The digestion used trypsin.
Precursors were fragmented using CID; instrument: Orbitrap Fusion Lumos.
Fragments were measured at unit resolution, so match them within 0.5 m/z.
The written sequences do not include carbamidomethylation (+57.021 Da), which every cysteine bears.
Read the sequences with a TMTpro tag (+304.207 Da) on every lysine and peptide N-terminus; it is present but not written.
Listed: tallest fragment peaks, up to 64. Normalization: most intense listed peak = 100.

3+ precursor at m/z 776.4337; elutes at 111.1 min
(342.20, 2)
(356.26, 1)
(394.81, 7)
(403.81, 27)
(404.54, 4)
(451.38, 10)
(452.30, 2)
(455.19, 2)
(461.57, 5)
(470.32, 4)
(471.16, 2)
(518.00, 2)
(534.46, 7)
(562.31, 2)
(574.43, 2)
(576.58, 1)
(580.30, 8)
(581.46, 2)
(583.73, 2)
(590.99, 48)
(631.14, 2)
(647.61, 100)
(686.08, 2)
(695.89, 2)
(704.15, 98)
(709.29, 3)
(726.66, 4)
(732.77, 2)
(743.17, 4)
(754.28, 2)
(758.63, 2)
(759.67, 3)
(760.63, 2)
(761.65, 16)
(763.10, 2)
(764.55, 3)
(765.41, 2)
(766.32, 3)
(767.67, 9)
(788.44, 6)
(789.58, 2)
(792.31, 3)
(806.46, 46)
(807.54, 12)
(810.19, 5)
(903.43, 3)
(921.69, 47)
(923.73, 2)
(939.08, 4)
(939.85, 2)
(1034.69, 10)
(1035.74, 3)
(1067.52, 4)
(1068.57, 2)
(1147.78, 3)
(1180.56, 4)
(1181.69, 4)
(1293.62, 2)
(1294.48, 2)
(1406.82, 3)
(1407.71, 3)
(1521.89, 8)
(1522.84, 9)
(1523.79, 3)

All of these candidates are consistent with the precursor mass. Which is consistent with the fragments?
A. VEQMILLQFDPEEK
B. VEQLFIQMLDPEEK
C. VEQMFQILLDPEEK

C, that is, VEQMFQILLDPEEK.

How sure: very high
Peak identities:
403.81 y4 2+
451.38 y1
452.30 y1 13C
562.31 y2-H2O
574.43 y7 2+
580.30 y2
581.46 y2 13C
590.99 b7 2+
647.61 b8 2+
704.15 b9 2+
709.29 y3
759.67 y10-H2O 2+
761.65 b10 2+
764.55 a4
788.44 y4-H2O
789.58 y4-H2O 13C
792.31 b4
806.46 y4
807.54 y4 13C
810.19 b11 2+
903.43 y5-H2O
921.69 y5
939.08 b13 2+
1034.69 y6
1035.74 y6 13C
1067.52 b6
1068.57 b6 13C
1147.78 y7
1180.56 b7
1406.82 b9
1407.71 b9 13C
1521.89 b10
1522.84 b10 13C